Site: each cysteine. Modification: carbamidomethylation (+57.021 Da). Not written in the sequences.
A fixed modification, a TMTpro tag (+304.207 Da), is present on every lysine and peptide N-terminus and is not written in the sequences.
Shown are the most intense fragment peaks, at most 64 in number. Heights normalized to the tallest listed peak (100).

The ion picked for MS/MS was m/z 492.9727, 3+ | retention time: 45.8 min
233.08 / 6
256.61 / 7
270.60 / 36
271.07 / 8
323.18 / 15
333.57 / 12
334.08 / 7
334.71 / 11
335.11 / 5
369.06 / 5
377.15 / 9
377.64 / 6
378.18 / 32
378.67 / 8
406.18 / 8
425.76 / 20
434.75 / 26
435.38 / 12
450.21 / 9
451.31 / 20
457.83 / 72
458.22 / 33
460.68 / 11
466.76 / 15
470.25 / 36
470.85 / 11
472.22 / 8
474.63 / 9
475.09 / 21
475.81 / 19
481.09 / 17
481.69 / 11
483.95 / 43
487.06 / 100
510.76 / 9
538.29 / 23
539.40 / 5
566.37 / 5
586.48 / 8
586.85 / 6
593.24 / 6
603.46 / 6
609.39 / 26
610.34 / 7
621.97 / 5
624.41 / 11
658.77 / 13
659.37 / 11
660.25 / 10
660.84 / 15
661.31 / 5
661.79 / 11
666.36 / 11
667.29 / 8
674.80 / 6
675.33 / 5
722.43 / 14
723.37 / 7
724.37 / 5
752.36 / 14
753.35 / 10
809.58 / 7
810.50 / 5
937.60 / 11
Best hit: HPTVSLSK
P(correct): 85%
Not ruled out: anything else (confidence 15%)
Chemical formula: C54[13C]14H115N13[15N]4O18 | Calculated mass: 1475.8957 Da | Bonds covered: 3 of 7 | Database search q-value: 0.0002 | From protein: Tellurium resistance protein TerA (KY5_2440c, A0A291Q7C8) | Species: Streptomyces formicae | Residues whose order the peaks leave open: H1-P2, T3-L6
Interpreted peaks:
  451.31 y1
  538.29 y2
  270.60 b2++
  470.25 b6++ or y6++
  487.06 p-H2O+++

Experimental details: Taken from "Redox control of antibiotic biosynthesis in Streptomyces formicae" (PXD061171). The biological material was derived from Streptomyces formicae. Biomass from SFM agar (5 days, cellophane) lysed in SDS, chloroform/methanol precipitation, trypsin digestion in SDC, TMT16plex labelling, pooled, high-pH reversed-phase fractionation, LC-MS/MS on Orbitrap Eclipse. Sample conditions: material: whole-cell biomass; medium: SFM agar; time: 5 days growth. Digestion: trypsin. Which instrument and fragmentation? Orbitrap Eclipse and CID. Low-resolution MS/MS; allow 0.5 m/z on fragment masses.